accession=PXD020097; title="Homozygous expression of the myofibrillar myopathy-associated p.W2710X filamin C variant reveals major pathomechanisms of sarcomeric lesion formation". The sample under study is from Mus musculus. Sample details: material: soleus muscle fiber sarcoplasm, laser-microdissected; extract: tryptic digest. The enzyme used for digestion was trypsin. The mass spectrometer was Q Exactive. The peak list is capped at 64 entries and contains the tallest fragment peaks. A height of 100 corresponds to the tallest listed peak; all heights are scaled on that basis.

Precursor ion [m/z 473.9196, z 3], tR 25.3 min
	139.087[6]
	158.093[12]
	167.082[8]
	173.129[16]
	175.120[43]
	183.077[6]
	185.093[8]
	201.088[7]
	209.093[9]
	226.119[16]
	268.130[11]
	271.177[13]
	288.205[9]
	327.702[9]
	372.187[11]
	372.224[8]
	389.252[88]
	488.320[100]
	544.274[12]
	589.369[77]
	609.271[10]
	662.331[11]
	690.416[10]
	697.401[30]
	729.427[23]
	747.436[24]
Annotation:
ion	m/z
y1-NH3	158.09
y1	175.12
internal EA-H2O	183.08
internal EA	201.09
b2-NH3	226.12
y2-NH3	271.18
y2	288.21
b3	372.19
y3-NH3	372.22
y3	389.25
y4	488.32
b5	544.27
y5	589.37
y6	690.42
y7-H2O	729.43
y7	747.44
Likeliest peptide: NKEATEGTTVTLR
Chance of being right: 99%
Mods: none
Chemical formula: C58H102N18O23
Theoretical neutral mass: 1418.7365 Da
Precursor mass error: +0.3 ppm
Matched intensity: 80%
Organism: Mus musculus
Residues the ladder does not order: N1-E3, A4-T5